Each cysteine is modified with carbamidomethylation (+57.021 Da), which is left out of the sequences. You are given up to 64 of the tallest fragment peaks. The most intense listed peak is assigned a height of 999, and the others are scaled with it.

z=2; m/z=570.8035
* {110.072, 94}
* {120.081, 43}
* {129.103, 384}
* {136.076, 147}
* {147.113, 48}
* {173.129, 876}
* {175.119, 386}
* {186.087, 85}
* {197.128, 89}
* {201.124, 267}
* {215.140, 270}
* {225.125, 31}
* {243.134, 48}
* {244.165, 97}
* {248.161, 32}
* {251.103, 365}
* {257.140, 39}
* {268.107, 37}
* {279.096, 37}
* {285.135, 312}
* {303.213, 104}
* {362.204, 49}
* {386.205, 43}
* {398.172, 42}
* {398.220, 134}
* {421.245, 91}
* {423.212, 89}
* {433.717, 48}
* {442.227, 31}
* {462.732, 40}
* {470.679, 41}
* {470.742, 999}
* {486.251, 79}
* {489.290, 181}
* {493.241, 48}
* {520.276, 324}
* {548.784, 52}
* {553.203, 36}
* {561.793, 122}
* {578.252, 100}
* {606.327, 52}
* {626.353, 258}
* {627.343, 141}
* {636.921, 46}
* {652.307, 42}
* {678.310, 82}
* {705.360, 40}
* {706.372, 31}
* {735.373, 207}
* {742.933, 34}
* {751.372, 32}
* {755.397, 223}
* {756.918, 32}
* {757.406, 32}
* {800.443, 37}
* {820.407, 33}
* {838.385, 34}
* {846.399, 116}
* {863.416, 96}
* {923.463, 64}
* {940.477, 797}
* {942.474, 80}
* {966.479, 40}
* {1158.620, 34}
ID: TVGQEHWKR
Confidence: 99%
Lower-ranked matches: -
Mods: none
Chemical formula: C50H77N17O14
Theoretical neutral mass: 1139.5836 Da
Precursor error: +7.8 ppm
Backbone bonds with an ion: 8 of 8
Neutral mass: 1139.592 Da
Stretches of unproven order: none
Fragment ions:
* {110.072, 94} immonium H
* {120.081, 43} none
* {129.103, 384} none
* {136.076, 147} none
* {147.113, 48} none
* {173.129, 876} a2
* {175.119, 386} y1
* {186.087, 85} int. GQ
* {197.128, 89} none
* {201.124, 267} b2
* {215.140, 270} none
* {225.125, 31} none
* {243.134, 48} none
* {244.165, 97} none
* {248.161, 32} none
* {251.103, 365} none
* {257.140, 39} none
* {268.107, 37} none
* {279.096, 37} none
* {285.135, 312} none
* {303.213, 104} y2
* {362.204, 49} none
* {386.205, 43} b4
* {398.172, 42} none
* {398.220, 134} none
* {421.245, 91} none
* {423.212, 89} none
* {433.717, 48} y6-17^2
* {442.227, 31} y6^2
* {462.732, 40} none
* {470.679, 41} none
* {470.742, 999} y7^2
* {486.251, 79} none
* {489.290, 181} y3
* {493.241, 48} none
* {520.276, 324} y8^2
* {548.784, 52} none
* {553.203, 36} none
* {561.793, 122} parent-18^2
* {578.252, 100} none
* {606.327, 52} none
* {626.353, 258} y4
* {627.343, 141} none
* {636.921, 46} none
* {652.307, 42} b6
* {678.310, 82} none
* {705.360, 40} none
* {706.372, 31} none
* {735.373, 207} none
* {742.933, 34} none
* {751.372, 32} none
* {755.397, 223} y5
* {756.918, 32} none
* {757.406, 32} none
* {800.443, 37} none
* {820.407, 33} none
* {838.385, 34} b7
* {846.399, 116} none
* {863.416, 96} none
* {923.463, 64} none
* {940.477, 797} y7
* {942.474, 80} none
* {966.479, 40} b8
* {1158.620, 34} none

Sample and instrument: The sample derives from Homo sapiens. Fragmented by HCD.